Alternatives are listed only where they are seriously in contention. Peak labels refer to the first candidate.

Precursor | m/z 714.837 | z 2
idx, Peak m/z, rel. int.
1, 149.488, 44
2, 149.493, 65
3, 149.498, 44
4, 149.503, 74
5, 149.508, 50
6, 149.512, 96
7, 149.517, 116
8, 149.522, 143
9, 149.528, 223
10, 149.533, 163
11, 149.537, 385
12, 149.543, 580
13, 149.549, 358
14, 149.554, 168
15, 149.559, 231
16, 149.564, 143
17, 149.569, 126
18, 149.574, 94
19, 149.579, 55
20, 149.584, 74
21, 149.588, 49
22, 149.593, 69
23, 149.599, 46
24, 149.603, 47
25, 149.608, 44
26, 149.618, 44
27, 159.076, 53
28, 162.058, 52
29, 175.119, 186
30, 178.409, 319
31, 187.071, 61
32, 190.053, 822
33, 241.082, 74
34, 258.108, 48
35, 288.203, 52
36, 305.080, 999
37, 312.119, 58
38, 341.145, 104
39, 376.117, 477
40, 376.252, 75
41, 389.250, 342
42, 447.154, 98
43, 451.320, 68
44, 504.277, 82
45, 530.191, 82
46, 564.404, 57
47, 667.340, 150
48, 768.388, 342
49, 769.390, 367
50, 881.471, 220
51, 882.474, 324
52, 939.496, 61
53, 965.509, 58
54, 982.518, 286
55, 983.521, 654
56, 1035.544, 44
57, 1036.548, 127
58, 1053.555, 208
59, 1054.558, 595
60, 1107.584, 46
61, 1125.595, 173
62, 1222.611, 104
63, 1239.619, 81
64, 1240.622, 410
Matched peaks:
m/z 159.076: DA-28 internal
m/z 162.058: a1
m/z 175.119: y1
m/z 187.071: DA internal
m/z 190.053: b1
m/z 241.082: b2-64
m/z 258.108: DAA internal
m/z 288.203: y2
m/z 305.080: b2
m/z 312.119: b3-64
m/z 376.117: b3
m/z 389.250: y3
m/z 447.154: b4
m/z 504.277: y4
m/z 530.191: b5-18
m/z 667.340: y5
m/z 768.388: y6
m/z 881.471: y7
m/z 982.518: y8
m/z 1035.544: y9-18
m/z 1053.555: y9
m/z 1239.619: y11
Best hit: (ac)-M(ox)DAATLTYDTLR (99%)
PTMs: acetylation on the N-terminus and oxidation on M1; Calculated mass: 1427.6602 Da; Protein's organism: Homo sapiens; Observed mass: 1427.659 Da; Residues the ladder does not order: none

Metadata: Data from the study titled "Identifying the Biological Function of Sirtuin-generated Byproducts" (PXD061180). Sample origin: Homo sapiens. Recorded for this sample: strain: HCT116; material: cell lysate; extract: soluble fraction after 48-58 °C heat gradient; multiplexed treatments: water control, O-acetyl-ADP-ribose, ADP-ribose, nicotinamide, NAD, AMP (1 mM each). Proteolysis was carried out with trypsin. Acquisition details: instrument Orbitrap Fusion Lumos, fragmentation HCD.